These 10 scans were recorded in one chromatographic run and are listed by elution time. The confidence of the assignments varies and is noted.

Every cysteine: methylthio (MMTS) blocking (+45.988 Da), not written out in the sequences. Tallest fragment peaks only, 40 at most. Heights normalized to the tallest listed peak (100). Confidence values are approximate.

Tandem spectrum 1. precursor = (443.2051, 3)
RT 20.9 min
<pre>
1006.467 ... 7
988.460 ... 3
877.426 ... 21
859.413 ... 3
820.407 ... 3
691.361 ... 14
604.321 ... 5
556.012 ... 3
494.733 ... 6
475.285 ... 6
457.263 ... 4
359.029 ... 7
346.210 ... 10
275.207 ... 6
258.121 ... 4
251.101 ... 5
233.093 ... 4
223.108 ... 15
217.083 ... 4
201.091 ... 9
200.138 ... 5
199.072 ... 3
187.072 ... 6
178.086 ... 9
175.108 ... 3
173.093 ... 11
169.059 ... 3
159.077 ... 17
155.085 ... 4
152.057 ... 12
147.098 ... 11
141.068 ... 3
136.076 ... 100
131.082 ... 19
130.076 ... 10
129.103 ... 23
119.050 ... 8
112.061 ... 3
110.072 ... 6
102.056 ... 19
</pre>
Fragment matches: 275.207 = y2+, 475.285 = y4+, 604.321 = y5+, 691.361 = y6+, 820.407 = y7+, 877.426 = y8+, 1006.467 = y9+, 251.101 = b2+, 129.103 = y1-H2O+, 859.413 = y8-H2O+, 988.460 = y9-H2O+, 494.733 = y9-H2O++, 233.093 = b2-H2O+, 223.108 = a2+, 131.082 = int(SA-CO), 159.077 = int(SA), 169.059 = int(EG-H2O), 187.072 = int(EG), 199.072 = int(ES-H2O), 200.138 = int(AK), 217.083 = int(ES), 136.076 = immonium Y
ID: YSAEGESEEAKK
Assignment confidence: very high, 99%
Modified residues: none
Mass error: -0.4 ppm
Neutral mass: 1326.593 Da
Order not fixed by the main ion series: Y1-S2, E9-A10

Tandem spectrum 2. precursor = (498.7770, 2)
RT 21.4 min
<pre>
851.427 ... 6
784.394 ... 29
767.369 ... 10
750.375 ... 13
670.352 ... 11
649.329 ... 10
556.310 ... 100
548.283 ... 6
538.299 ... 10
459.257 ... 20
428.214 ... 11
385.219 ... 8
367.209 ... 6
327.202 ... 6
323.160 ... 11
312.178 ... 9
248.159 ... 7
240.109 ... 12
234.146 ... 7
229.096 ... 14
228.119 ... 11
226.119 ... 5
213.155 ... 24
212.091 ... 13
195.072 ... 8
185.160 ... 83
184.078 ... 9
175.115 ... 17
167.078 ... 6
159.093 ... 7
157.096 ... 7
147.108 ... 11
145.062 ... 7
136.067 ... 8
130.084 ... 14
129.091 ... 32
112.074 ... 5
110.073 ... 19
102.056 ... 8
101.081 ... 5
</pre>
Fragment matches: 234.146 = y2+, 459.257 = y4+, 556.310 = y5+, 670.352 = y6+, 784.394 = y7+, 327.202 = b3+, 538.299 = b5+, 130.084 = y1-NH3+, 767.369 = y7-NH3+
ID: VINNPPQSK
Assignment confidence: very high, 99%
Modified residues: none
Mass error: -0.5 ppm
Neutral mass: 995.539 Da
Order not fixed by the main ion series: V1-I2, P6-Q7, S8-K9

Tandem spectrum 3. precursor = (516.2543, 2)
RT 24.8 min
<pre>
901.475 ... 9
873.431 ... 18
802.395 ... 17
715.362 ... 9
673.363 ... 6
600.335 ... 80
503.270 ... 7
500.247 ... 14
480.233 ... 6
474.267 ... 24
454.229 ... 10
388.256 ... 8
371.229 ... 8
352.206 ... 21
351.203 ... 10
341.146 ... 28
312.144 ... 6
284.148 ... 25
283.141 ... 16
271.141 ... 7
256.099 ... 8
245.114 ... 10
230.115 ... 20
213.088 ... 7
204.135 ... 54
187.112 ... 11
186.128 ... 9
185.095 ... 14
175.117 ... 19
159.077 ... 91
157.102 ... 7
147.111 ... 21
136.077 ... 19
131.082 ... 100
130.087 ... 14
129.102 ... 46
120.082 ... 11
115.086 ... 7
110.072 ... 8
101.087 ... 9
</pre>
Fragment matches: 147.111 = y1+, 388.256 = y3+, 600.335 = y5+, 715.362 = y6+, 802.395 = y7+, 873.431 = y8+, 159.077 = b2+, 230.115 = b3+, 129.102 = y1-H2O+, 130.087 = y1-NH3+, 371.229 = y3-NH3+, 131.082 = a2+, 213.088 = int(DP), 341.146 = int(PDQ), 454.229 = int(PDQL)
ID: SAASDPDQLK
Assignment confidence: very high, 99%
Modified residues: none
Mass error: +0.9 ppm
Protein match: Plant heme peroxidase family profile domain-containing protein (KY290_030110, A0ABQ7UPQ6)
Neutral mass: 1030.494 Da
Order not fixed by the main ion series: S1-A2, P6-D7, Q8-L9

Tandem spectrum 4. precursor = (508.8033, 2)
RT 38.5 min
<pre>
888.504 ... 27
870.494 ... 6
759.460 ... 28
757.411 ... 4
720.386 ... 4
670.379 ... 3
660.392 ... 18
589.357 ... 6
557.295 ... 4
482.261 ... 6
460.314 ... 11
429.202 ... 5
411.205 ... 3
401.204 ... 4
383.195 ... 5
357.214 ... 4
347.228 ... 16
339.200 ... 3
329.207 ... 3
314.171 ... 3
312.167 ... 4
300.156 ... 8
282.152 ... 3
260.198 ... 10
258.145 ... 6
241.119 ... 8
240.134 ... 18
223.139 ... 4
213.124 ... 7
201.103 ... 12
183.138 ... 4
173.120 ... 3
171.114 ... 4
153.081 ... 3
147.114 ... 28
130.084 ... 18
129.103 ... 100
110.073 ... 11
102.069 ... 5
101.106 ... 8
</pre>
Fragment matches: 147.114 = y1+, 260.198 = y2+, 347.228 = y3+, 460.314 = y4+, 589.357 = y5+, 660.392 = y6+, 759.460 = y7+, 888.504 = y8+, 258.145 = b2+, 357.214 = b3+, 557.295 = b5+, 670.379 = b6+, 757.411 = b7+, 870.494 = b8+, 129.103 = y1-H2O+, 130.084 = y1-NH3+, 240.134 = b2-H2O+, 241.119 = b2-NH3+, 339.200 = b3-H2O+, 101.106 = a1+, 171.114 = int(VA), 300.156 = int(EVA), 314.171 = int(AEL), 401.204 = int(AELS), 429.202 = int(EVAE)
ID: KEVAELSLK
Assignment confidence: very high, 99%
Modified residues: none
Mass error: +0.7 ppm
Neutral mass: 1015.592 Da
Order not fixed by the main ion series: none

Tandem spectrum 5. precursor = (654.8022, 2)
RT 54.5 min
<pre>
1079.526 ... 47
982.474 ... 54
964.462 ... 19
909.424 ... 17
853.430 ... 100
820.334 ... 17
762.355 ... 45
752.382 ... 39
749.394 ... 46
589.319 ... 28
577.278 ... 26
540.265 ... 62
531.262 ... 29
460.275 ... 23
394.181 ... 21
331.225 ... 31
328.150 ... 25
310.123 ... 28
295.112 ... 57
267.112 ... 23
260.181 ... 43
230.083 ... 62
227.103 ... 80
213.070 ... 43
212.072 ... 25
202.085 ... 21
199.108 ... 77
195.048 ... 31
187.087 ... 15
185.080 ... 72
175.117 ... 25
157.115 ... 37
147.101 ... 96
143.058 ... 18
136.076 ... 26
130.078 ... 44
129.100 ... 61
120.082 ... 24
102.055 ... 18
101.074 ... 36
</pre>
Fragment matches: 175.117 = y1+, 577.278 = y5+, 762.355 = y7+, 909.424 = y8+, 129.100 = a2+, 102.055 = immonium E, 120.082 = immonium F
ID: VGENFGQGVMDR
Assignment confidence: high, 90%
Modified residues: none
Mass error: -2.3 ppm
Protein match: Low-temperature-induced 65 kDa protein (KY290_017985, A0ABQ7VCW0)
Neutral mass: 1307.590 Da
Order not fixed by the main ion series: V1-N4, G6-Q7, G8-D11
Probably mixed in: DNPETYEEALK (2+), giving 460.275 = y4+, 589.319 = y5+, 752.382 = y6+, 853.430 = y7+, 982.474 = y8+, 1079.526 = y9+

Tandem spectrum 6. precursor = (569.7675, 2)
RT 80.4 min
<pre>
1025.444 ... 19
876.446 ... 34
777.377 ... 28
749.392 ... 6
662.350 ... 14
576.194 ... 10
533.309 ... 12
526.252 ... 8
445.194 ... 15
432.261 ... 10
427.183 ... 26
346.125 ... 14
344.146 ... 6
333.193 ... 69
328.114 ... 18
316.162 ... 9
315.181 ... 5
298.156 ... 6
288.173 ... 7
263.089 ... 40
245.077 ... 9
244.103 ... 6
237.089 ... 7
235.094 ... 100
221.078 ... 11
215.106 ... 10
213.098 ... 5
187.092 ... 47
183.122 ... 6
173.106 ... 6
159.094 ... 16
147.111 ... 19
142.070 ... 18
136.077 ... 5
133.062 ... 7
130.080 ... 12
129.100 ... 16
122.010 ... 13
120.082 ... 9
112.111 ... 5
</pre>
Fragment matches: 147.111 = y1+, 333.193 = y2+, 432.261 = y3+, 533.309 = y4+, 662.350 = y5+, 777.377 = y6+, 876.446 = y7+, 1025.444 = y8+, 263.089 = b2+, 315.181 = y2-H2O+, 316.162 = y2-NH3+, 245.077 = b2-H2O+, 344.146 = b3-H2O+, 235.094 = a2+, 328.114 = int(DET-H2O), 346.125 = int(DET), 445.194 = int(VDET), 159.094 = immonium W
ID: LCVDETVWK
Assignment confidence: very high, 99%
Modified residues: only the fixed ones
Mass error: +0.5 ppm
Neutral mass: 1137.520 Da
Order not fixed by the main ion series: none

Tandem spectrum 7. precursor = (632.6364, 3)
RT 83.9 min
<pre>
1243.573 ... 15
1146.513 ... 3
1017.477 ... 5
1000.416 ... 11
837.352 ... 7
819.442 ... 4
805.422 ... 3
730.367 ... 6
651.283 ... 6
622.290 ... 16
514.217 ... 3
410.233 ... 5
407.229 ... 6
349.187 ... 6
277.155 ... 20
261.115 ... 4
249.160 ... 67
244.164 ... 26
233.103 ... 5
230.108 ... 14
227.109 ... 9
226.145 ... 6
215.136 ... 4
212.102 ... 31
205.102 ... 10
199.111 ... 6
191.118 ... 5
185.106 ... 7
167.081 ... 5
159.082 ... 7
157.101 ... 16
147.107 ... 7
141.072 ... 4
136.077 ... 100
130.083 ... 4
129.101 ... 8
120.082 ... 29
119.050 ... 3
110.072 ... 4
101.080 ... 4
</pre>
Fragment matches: 244.164 = y2+, 407.229 = y3+, 730.367 = y5+, 1017.477 = y8+, 1146.513 = y9+, 1243.573 = y10+, 622.290 = y10++, 277.155 = b2+, 129.101 = y1-H2O+, 249.160 = a2+, 514.217 = int(PETAD), 110.072 = immonium H, 120.082 = immonium F, 136.077 = immonium Y
ID: YLASAFPETADHWYPK
Assignment confidence: high, 90%
Modified residues: none
Mass error: -0.9 ppm
Neutral mass: 1894.887 Da
Order not fixed by the main ion series: Y1-L2, A3-F6, T9-D11, H12-W13, P15-K16

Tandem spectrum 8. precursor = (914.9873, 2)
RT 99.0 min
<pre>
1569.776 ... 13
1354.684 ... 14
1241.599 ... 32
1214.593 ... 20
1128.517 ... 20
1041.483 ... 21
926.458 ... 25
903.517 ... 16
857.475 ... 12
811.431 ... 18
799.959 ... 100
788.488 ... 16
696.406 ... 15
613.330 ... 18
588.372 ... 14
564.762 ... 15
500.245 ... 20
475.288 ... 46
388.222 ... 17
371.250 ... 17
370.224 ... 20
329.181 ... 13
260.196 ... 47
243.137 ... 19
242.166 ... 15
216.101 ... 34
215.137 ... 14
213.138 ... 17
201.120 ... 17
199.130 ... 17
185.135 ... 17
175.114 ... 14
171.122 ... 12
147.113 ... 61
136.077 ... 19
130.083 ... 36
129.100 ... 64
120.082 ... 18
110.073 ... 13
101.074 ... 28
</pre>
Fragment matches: 147.113 = y1+, 260.196 = y2+, 475.288 = y4+, 588.372 = y5+, 788.488 = y7+, 903.517 = y8+, 799.959 = y14++, 857.475 = y15++, 500.245 = b4+, 613.330 = b5+, 811.431 = b7+, 926.458 = b8+, 1041.483 = b9+, 1128.517 = b10+, 564.762 = b10++, 1241.599 = b11+, 1354.684 = b12+, 1569.776 = b14+, 129.100 = y1-H2O+, 329.181 = int(LSQ)
ID: DDLRLPTDDSLLSQIK
Assignment confidence: very high, 99%
Modified residues: none
Mass error: +1.2 ppm
Neutral mass: 1827.960 Da
Order not fixed by the main ion series: L3-R4, P6-T7, S13-Q14

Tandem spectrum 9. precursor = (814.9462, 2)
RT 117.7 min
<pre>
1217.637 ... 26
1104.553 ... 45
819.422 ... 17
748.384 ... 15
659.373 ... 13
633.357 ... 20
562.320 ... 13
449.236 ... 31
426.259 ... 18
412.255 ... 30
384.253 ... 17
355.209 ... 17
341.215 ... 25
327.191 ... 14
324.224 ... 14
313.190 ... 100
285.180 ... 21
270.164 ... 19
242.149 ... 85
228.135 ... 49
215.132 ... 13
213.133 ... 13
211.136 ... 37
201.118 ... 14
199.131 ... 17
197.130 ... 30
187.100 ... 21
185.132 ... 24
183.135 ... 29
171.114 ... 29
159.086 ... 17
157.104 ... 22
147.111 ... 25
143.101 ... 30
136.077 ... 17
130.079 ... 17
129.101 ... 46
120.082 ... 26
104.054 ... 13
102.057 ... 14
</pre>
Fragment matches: 147.111 = y1+, 449.236 = y5+, 562.320 = y6+, 633.357 = y7+, 748.384 = y8+, 819.422 = y9+, 1104.553 = y12+, 1217.637 = y13+, 242.149 = b3+, 313.190 = b4+, 412.255 = b5+, 129.101 = y1-H2O+
ID: AAVAVLGDLADALGSSAK
Assignment confidence: very high, 99%
Modified residues: none
Mass error: -0.2 ppm
Neutral mass: 1627.878 Da
Order not fixed by the main ion series: A1-V3, G7-L9, G14-A17

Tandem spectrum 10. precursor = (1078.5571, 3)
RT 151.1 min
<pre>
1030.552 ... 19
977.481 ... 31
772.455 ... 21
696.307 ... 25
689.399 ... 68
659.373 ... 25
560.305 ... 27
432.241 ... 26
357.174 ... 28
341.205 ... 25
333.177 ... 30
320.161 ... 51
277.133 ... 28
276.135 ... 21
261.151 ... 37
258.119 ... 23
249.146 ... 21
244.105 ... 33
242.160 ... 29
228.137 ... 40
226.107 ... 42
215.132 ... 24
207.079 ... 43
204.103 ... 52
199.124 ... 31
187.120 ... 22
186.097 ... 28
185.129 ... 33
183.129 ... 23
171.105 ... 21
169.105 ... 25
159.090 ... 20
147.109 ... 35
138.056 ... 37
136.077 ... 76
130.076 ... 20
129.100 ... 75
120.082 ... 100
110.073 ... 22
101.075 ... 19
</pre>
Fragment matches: 261.151 = y2+, 1030.552 = y9+, 696.307 = b6+, 977.481 = b9+, 110.073 = immonium H, 120.082 = immonium F
ID: NEPHFAPALFENLPTGLGNALLQATENINK
Assignment confidence: low, 60%
Neutral mass: 3232.649 Da

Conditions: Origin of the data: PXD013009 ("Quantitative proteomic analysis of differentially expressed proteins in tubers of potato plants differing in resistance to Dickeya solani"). The biological material was derived from Solanum tuberosum. Experimental condition: material: tuber tissue. Proteolysis: trypsin. The spectra were recorded on Q Exactive.